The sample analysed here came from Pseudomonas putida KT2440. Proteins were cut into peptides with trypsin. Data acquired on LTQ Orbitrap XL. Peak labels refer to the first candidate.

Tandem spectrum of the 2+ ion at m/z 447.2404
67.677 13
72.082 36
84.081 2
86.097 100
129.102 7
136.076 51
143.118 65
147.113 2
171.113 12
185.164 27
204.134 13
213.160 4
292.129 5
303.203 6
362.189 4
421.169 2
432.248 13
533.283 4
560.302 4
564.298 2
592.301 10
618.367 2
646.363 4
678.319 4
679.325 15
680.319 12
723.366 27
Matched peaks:
147.113,y1 +K
204.134,y2 +G
303.203,y3 +V
432.248,y4 +E
560.302,y5 +Q
723.366,y6 +Y
362.189,y6++
171.113,b2 +GL
129.102,y1-H2O
143.118,a2
292.129,int YQ
421.169,int YQE
72.082,imm(V)
84.081,imm(K-NH3)
86.097,imm(L/I)
136.076,imm(Y)
Call: GLYQEVGK
Estimated confidence: 99%
PTMs: none; Chemical formula: C40H64N10O13; Theoretical neutral mass: 892.4654 Da; Bond coverage: 6 of 7; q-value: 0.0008; From protein: Protein phosphatase CheZ (cheZ, Q88EW3); Location: 48-55; Protein's organism: Pseudomonas putida; Observed mass: 892.466 Da